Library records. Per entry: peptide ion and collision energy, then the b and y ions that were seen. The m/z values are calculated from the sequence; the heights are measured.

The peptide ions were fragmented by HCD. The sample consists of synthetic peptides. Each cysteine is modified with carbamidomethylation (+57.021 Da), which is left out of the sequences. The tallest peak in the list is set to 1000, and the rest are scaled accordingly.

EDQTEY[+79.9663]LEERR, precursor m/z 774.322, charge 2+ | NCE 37
> 175.119 <1000> y1
> 245.077 <130> b2
> 331.220 <510> y2
> 351.698 <120> y5++
> 373.135 <170> b3
> 460.263 <350> y3
> 473.213 <320> y6++
> 474.183 <40> b4
> 537.734 <190> y7++
> 588.258 <310> y8++
> 589.305 <200> y4
> 652.288 <180> y9++
> 702.389 <210> y5
> 709.801 <230> y10++
> 846.255 <40> b6
> 945.419 <290> y6
> 1074.462 <250> y7
> 1175.509 <210> y8
> 1303.568 <30> y9
> 1373.526 <70> b10

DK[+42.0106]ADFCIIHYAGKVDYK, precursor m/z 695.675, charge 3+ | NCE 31
> 147.113 <620> y1
> 286.140 <1000> b2
> 310.176 <880> y2
> 357.177 <320> b3
> 425.203 <100> y3
> 524.271 <190> y4
> 540.777 <120> y9++
> 597.319 <70> y10++
> 709.388 <280> y6
> 733.877 <90> y12++
> 780.425 <320> y7
> 807.411 <330> y13++
> 864.924 <430> y14++
> 900.443 <980> y15++
> 943.488 <380> y8
> 1080.547 <600> y9
> 1193.631 <350> y10

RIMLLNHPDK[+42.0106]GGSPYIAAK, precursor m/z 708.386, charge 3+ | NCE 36
> 147.113 <390> y1
> 201.120 <220> b3++
> 218.150 <280> y2
> 289.187 <270> y3
> 402.271 <60> y4
> 439.755 <50> b7++
> 514.317 <60> b4
> 545.795 <180> b9++
> 623.327 <110> y12++
> 627.401 <190> b5
> 630.848 <270> b10++
> 659.358 <140> b11++
> 662.387 <150> y6
> 687.869 <200> b12++
> 731.385 <1000> b13++
> 741.444 <700> b6
> 779.912 <150> b14++
> 861.443 <480> b15++
> 863.462 <170> y9
> 878.503 <790> b7
> 927.483 <220> y17++
> 1033.568 <70> y10
> 1090.583 <130> b9
> 1148.595 <130> y11
> 1245.647 <110> y12

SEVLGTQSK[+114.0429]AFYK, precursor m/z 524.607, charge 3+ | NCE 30
> 147.113 <260> y1
> 217.082 <1000> b2
> 310.176 <200> y2
> 316.150 <310> b3
> 429.234 <50> b4
> 457.245 <140> y3
> 486.256 <50> b5
> 493.259 <50> y7++
> 528.282 <200> y4
> 543.783 <190> y8++
> 572.293 <330> y9++
> 628.835 <460> y10++
> 678.370 <270> y11++
> 713.354 <60> b12++
> 715.362 <50> b7
> 770.420 <110> y5
> 857.452 <420> y6
> 985.510 <140> y7
> 1086.558 <50> y8
> 1143.579 <300> y9

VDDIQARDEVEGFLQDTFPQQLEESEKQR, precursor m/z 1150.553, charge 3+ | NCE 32
> 175.119 <110> y1
> 215.103 <30> b2
> 303.178 <90> y2
> 330.130 <150> b3
> 431.272 <160> y3
> 443.214 <50> b4
> 509.762 <20> y8++
> 521.744 <20> b9++
> 560.315 <70> y4
> 571.272 <50> b5
> 573.791 <30> y9++
> 635.799 <30> b11++
> 637.820 <40> y10++
> 642.309 <20> b6
> 647.347 <200> y5
> 664.310 <150> b12++
> 686.347 <1000> y11++
> 737.844 <100> b13++
> 759.881 <180> y12++
> 776.390 <200> y6
> 794.386 <60> b14++
> 798.410 <50> b7
> 810.405 <100> y13++
> 858.415 <30> b15++
> 867.918 <30> y14++
> 905.432 <280> y7
> 913.437 <60> b8
> 915.929 <30> b16++
> 931.948 <40> y15++
> 966.453 <40> b17++
> 988.490 <30> y16++
> 1018.516 <280> y8
> 1042.480 <120> b9
> 1090.535 <20> y18++
> 1141.548 <190> b10
> 1146.575 <210> y9
> 1155.056 <10> y19++
> 1204.590 <10> y20++
> 1216.572 <10> b21++
> 1270.591 <190> b11
> 1274.634 <90> y10
> 1327.612 <140> b12
> 1337.635 <10> b23++
> 1371.686 <920> y11
> 1440.194 <10> y24++
> 1474.681 <200> b13
> 1518.755 <90> y12
> 1560.765 <30> y26++
> 1587.765 <160> b14
> 1619.802 <40> y13
> 1715.823 <40> b15
> 1734.829 <50> y14
> 1862.888 <30> y15
> 1931.898 <10> b17

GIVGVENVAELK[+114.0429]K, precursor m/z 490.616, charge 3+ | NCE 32
> 147.113 <140> y1
> 171.113 <290> b2
> 270.181 <60> b3
> 327.203 <60> b4
> 389.251 <260> y2
> 426.271 <40> b5
> 502.335 <300> y3
> 522.788 <30> y8++
> 555.314 <30> b6
> 572.322 <30> y9++
> 600.833 <50> y10++
> 631.377 <410> y4
> 650.367 <50> y11++
> 669.357 <70> b7
> 702.414 <1000> y5
> 768.425 <40> b8
> 801.483 <180> y6
> 915.526 <260> y7
> 1044.568 <180> y8
> 1200.658 <30> y10

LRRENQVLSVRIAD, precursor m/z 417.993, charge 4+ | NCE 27
> 134.045 <190> y1
> 205.082 <40> y2
> 266.484 <30> b6+++
> 335.193 <100> b5++
> 366.212 <30> b9+++
> 399.222 <1000> b6++
> 448.757 <730> b7++
> 451.269 <320> b11+++
> 474.267 <150> y4
> 488.963 <110> b12+++
> 505.299 <160> b8++
> 512.642 <260> b13+++
> 548.815 <120> b9++
> 573.336 <140> y5
> 598.349 <20> b10++
> 660.367 <760> y6
> 773.452 <70> y7

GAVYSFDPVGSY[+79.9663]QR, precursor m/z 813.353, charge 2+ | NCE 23
> 175.119 <40> y1
> 228.134 <270> b3
> 303.178 <10> y2
> 391.198 <120> b4
> 443.695 <40> y7++
> 478.230 <140> b5
> 546.207 <40> y3
> 574.742 <20> y9++
> 618.258 <50> y10++
> 625.298 <100> b6
> 633.239 <60> y4
> 690.261 <390> y5
> 699.790 <490> y11++
> 740.325 <230> b7
> 749.324 <90> y12++
> 789.329 <60> y6
> 886.382 <1000> y7
> 936.446 <140> b9
> 993.468 <20> b10
> 1001.409 <430> y8
> 1148.477 <270> y9
> 1235.509 <450> y10
> 1398.573 <110> y11

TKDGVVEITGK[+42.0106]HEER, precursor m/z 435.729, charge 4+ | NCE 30
> 173.092 <10> b3++
> 175.119 <90> y1
> 230.150 <60> b2
> 285.635 <70> y4++
> 300.151 <40> y7+++
> 304.162 <150> y2
> 345.177 <60> b3
> 365.193 <20> b7++
> 370.688 <100> y5++
> 399.199 <380> y6++
> 402.198 <40> b4
> 433.204 <140> y3
> 449.723 <1000> y7++
> 501.267 <470> b5
> 506.265 <450> y8++
> 570.263 <380> y4
> 570.786 <290> y9++
> 600.335 <120> b6
> 620.320 <70> y10++
> 729.378 <120> b7
> 740.369 <50> y5
> 797.390 <250> y6
> 898.438 <290> y7
> 1011.522 <10> y8

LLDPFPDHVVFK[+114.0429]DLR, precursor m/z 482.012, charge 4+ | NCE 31
> 175.119 <60> y1
> 227.175 <240> b2
> 288.203 <480> y2
> 342.202 <140> b3
> 396.722 <70> y5++
> 403.230 <120> y3
> 439.255 <30> b4
> 446.256 <30> y6++
> 447.242 <20> y10+++
> 495.790 <10> y7++
> 496.265 <30> y11+++
> 528.616 <230> y12+++
> 564.320 <200> y8++
> 566.958 <40> y13+++
> 567.303 <50> b10++
> 586.324 <10> b5
> 621.833 <60> y9++
> 645.368 <100> y4
> 670.359 <1000> y10++
> 743.894 <360> y11++
> 792.436 <410> y5
> 849.934 <30> y13++
> 891.505 <310> y6
> 990.573 <100> y7
> 1127.632 <20> y8
> 1339.712 <20> y10

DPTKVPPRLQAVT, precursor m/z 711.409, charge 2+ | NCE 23
> 213.087 <20> b2
> 314.135 <60> b3
> 441.264 <10> y8++
> 442.230 <170> b4
> 541.298 <460> b5
> 554.846 <40> y10++
> 566.827 <20> b10++
> 602.346 <60> b11++
> 605.369 <90> y11++
> 638.351 <10> b6
> 651.880 <340> b12++
> 653.896 <1000> y12++
> 784.468 <20> y7
> 881.520 <720> y8
> 980.589 <180> y9
> 1108.684 <20> y10

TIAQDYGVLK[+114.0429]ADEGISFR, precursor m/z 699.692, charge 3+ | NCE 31
> 175.119 <130> y1
> 215.139 <710> b2
> 286.176 <130> b3
> 322.187 <90> y2
> 409.219 <370> y3
> 414.235 <30> b4
> 522.303 <70> y4
> 529.262 <30> b5
> 568.788 <170> y9++
> 579.325 <380> y5
> 625.330 <220> y10++
> 674.865 <60> y11++
> 695.354 <40> b12++
> 703.375 <90> y12++
> 708.367 <350> y6
> 749.346 <30> b7
> 784.907 <190> y13++
> 823.394 <500> y7
> 842.420 <150> y14++
> 894.432 <1000> y8
> 906.450 <60> y15++
> 941.968 <350> y16++
> 1136.569 <400> y9
> 1249.654 <310> y10
> 1405.743 <110> y12
> 1683.834 <40> y14

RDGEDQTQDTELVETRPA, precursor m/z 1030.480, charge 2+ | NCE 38
> 187.108 <475> y2
> 272.135 <279> b2
> 329.157 <33> b3
> 343.209 <66> y3
> 444.257 <590> y4
> 458.199 <180> b4
> 573.226 <1000> b5
> 573.737 <82> b10++
> 638.258 <49> b11++
> 672.367 <66> y6
> 694.800 <33> b12++
> 701.285 <82> b6
> 785.452 <180> y7
> 802.333 <115> b7
> 914.494 <66> y8
> 930.391 <98> b8
> 937.430 <164> b16++
> 1015.542 <492> y9
> 1045.418 <475> b9
> 1130.569 <98> y10
> 1146.466 <49> b10
> 1258.627 <33> y11
> 1275.508 <262> b11
> 1359.675 <82> y12
> 1388.592 <82> b12
> 1487.734 <262> y13
> 1616.703 <98> b14